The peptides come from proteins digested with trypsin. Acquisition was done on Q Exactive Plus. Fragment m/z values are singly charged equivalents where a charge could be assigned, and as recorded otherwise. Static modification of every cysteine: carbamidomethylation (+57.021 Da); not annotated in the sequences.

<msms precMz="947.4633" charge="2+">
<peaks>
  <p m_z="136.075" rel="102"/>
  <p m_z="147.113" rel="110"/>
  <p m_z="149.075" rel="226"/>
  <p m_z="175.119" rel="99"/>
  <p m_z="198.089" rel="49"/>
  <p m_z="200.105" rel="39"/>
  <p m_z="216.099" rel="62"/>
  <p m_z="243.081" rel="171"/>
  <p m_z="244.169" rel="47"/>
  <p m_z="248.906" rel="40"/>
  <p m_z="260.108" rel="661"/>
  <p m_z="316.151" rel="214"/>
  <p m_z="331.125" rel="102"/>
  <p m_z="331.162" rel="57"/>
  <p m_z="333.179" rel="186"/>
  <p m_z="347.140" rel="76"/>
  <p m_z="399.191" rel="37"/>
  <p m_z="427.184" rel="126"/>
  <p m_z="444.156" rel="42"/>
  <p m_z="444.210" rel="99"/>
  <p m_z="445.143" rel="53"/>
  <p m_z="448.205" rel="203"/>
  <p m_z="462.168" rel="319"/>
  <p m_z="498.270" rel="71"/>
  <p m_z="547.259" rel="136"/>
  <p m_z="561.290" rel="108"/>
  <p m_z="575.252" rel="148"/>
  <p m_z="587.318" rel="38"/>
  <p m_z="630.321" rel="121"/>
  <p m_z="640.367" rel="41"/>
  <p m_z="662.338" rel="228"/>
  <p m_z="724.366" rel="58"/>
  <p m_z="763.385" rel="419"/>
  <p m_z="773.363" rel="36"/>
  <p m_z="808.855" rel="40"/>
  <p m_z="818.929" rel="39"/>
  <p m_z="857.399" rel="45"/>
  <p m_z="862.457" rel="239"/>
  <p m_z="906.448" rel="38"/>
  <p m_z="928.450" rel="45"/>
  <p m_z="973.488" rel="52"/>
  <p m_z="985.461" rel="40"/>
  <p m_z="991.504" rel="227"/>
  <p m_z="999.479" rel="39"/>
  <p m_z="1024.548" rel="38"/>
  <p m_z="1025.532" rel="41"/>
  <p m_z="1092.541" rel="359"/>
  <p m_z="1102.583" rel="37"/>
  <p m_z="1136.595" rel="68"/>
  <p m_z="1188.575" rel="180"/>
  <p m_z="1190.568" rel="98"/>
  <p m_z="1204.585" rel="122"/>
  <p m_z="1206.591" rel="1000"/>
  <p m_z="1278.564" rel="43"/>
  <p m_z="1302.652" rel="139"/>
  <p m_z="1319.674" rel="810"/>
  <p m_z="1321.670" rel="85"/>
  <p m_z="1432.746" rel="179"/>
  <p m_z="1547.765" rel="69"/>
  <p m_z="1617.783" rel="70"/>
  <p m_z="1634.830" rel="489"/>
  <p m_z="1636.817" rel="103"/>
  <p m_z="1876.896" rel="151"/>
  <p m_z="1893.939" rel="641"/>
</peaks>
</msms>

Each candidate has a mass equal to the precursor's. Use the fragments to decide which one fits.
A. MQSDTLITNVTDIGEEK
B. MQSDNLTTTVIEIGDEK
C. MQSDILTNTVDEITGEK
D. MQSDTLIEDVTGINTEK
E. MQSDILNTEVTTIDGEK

Candidate E: MQSDILNTEVTTIDGEK.

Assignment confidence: 99%
Peak labels: y1 at 147.11, QS-H2O internal at 198.09, QS internal at 216.10, b2-NH3 at 243.08, b2 at 260.11, y3-NH3 at 316.15, QSD internal at 331.13, y3 at 333.18, b3 at 347.14, b4-H2O at 444.16, QSDI internal at 444.21, b4-NH3 at 445.14, y4 at 448.21, b4 at 462.17, a5 at 547.26, y5 at 561.29, b5 at 575.25, y6 at 662.34, y7 at 763.39, y8 at 862.46, y9-H2O at 973.49, y9 at 991.50, y10 at 1092.54, y11-H2O at 1188.58, y11 at 1206.59, y12-NH3 at 1302.65, y12 at 1319.67, y13 at 1432.75, y15-NH3 at 1617.78, y15 at 1634.83, p at 1893.94